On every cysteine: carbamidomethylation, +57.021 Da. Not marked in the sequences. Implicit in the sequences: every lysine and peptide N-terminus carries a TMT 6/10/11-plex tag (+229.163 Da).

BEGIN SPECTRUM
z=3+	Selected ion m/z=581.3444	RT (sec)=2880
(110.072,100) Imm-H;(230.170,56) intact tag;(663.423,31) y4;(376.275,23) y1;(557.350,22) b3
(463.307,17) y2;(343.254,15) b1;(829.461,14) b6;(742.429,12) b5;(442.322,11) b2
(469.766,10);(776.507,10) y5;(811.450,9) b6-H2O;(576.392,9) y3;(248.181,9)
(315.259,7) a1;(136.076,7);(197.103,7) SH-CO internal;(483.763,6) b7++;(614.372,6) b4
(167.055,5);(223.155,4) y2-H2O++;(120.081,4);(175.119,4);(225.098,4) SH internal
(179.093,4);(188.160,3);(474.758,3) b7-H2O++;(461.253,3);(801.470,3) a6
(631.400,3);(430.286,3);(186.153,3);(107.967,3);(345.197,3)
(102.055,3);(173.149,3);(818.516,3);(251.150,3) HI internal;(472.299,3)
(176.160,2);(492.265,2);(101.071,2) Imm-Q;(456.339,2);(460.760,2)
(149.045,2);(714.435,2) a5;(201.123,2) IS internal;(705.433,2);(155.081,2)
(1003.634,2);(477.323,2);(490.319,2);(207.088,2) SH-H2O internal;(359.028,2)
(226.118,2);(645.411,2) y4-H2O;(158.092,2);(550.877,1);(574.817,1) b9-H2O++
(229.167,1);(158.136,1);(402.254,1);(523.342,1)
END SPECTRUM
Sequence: LVN(deam)GQSHISLSK
ID confidence: 99%
Next best: nothing close
PTMs: deamidation on N3; Formula: C71[13C]8H134N18[15N]2O23; Calculated mass: 1741.0140 Da; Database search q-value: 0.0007; Precursor neutral mass: 1741.011 Da

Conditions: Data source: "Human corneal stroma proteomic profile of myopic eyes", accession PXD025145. The sample analysed here came from Homo sapiens. The sample: run type: fraction series; material: corneal stroma tissue (surgical lenticule); clinical group: myopia; tmt channels: low myopia (3 pools) and high myopia (3 pools); fraction: fraction 11. The digestion used trypsin. The spectra come from Q Exactive, and fragmentation was by HCD.